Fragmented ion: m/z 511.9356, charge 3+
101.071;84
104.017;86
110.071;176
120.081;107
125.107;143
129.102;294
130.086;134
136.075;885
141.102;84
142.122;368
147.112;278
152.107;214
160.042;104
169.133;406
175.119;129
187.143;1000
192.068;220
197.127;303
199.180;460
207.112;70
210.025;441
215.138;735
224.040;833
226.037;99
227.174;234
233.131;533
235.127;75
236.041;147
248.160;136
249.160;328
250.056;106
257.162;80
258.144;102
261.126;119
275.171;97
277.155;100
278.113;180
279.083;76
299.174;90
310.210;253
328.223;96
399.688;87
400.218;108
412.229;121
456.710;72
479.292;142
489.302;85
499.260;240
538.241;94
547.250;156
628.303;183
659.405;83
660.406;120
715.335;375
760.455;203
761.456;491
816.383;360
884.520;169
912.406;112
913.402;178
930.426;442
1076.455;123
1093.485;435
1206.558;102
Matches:
  LTLLYNTSESHQK 99%
PTMs: none | Formula: C67H108N18O23 | Backbone bonds with an ion: 11 of 12 | Neutral mass: 1532.785 Da | Order taken from the database: L1-T2
Peak annotations:
ion	m/z
y1 +K	147.112
y2 +Q	275.171
y3 +H	412.229
y4 +S	499.260
y5 +E	628.303
y6 +S	715.335
y7 +T	816.383
y8 +N	930.426
y9 +Y	1093.485
y9++	547.250
b2 +LT	215.138
b3 +L	328.223
y1-H2O	129.102
y1-NH3	130.086
y2-H2O	257.162
y2-NH3	258.144
y7-H2O++	399.688
y8-NH3	913.402
y8-H2O++	456.710
y9-NH3	1076.455
y9-H2O++	538.241
b2-H2O	197.127
b3-H2O	310.210
a2	187.143
internal LL-CO	199.180
internal LL	227.174
internal LY-CO	249.160
internal LY	277.155
internal YN	278.113
immonium Q	101.071
immonium H	110.071
immonium Y	136.075

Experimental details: Digested with trypsin. Tandem mass spectra were obtained on Q Exactive HF.